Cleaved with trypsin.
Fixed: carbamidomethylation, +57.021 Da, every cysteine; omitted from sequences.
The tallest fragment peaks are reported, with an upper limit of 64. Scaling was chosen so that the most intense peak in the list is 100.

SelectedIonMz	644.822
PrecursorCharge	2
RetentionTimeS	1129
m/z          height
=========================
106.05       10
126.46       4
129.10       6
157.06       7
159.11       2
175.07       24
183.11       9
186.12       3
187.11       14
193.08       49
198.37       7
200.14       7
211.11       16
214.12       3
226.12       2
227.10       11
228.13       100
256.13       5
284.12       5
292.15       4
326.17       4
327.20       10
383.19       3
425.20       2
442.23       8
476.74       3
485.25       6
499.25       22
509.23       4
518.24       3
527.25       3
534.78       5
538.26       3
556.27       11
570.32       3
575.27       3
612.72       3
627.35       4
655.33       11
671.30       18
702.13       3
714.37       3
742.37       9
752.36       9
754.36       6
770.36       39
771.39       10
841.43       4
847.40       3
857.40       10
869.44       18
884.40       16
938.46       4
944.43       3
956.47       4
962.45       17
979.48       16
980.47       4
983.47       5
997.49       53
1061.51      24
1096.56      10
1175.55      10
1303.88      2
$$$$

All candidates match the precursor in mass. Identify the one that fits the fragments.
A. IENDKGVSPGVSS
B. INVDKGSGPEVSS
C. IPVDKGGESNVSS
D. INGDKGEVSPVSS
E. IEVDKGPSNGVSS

Option: B; peptide: INVDKGSGPEVSS.

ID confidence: almost certain, 99%
Identified fragments: {"106.05": "y1", "193.08": "y2", "292.15": "y3", "518.24": "y5", "575.27": "y6", "847.40": "y9", "962.45": "y10", "1061.51": "y11", "1175.55": "y12", "228.13": "b2", "327.20": "b3", "442.23": "b4", "570.32": "b5", "627.35": "b6", "714.37": "b7", "771.39": "b8", "997.49": "b10", "499.25": "b10++", "1096.56": "b11", "175.07": "y2-H2O", "944.43": "y10-H2O", "211.11": "b2-NH3", "425.20": "b4-NH3", "754.36": "b8-NH3", "979.48": "b10-H2O", "980.47": "b10-NH3", "200.14": "a2", "159.11": "internal VS-CO", "186.12": "internal KG", "187.11": "internal VS", "214.12": "internal NV", "227.10": "internal PE", "284.12": "internal GPE", "326.17": "internal PEV", "383.19": "internal GPEV"}